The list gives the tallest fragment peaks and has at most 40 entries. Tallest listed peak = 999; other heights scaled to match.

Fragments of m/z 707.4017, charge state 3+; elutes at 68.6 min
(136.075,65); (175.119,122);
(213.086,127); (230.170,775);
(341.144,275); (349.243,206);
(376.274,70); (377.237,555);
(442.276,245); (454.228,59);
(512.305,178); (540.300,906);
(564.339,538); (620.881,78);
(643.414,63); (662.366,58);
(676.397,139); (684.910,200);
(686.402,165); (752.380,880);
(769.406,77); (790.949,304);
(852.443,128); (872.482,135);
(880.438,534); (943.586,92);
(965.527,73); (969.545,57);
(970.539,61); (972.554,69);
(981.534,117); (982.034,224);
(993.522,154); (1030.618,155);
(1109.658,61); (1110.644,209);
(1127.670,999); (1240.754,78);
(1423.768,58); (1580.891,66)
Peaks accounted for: 136.075 (Imm-Y), 175.119 (y1), 213.086 (internal-PD), 230.170 (whole tag), 341.144 (internal-PDQ), 349.243 (a1), 377.237 (b1), 442.276 (y4), 454.228 (internal-PDQL), 512.305 (a2), 540.300 (b2), 564.339 (y9^2+), 620.881 (y10^2+), 676.397 (y11-NH3^2+), 684.910 (y11^2+), 686.402 (internal-PSGSK[+229.1629]), 752.380 (b4), 790.949 (y13^2+), 852.443 (a5), 872.482 (y14^2+), 880.438 (b5), 943.586 (y7), 965.527 (a6), 993.522 (b6), 1030.618 (y8), 1109.658 (y9-H2O), 1110.644 (y9-NH3), 1127.670 (y9), 1240.754 (y10), 1580.891 (y13)
Match: [+229.1629]-FYPDQLPSGSK[+229.1629]PIGR - very strong
Modified residues: a TMT 6/10/11-plex tag on the N-terminus and a TMT 6/10/11-plex tag on K11; Elemental formula: C92[13C]8H156N22[15N]2O26; Theoretical neutral mass: 2119.1832 Da; Mass error: +0.0 ppm; Bond coverage: 9 of 14; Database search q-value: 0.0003; Source protein: Tequila, isoform G (teq, Q9VSU2); Residues: 1754-1768; Taxon: Drosophila melanogaster; Observed mass: 2119.183 Da

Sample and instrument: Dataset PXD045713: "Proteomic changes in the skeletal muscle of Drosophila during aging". Sampled organism(s): Drosophila melanogaster. The sample: run type: fraction series; strain: w1118; material: thorax (skeletal muscle), male; mixed conditions: age 1 week and 8 weeks; fraction: 4. The digesting enzyme was trypsin. The instrument was Orbitrap Fusion, and the fragmentation method was HCD.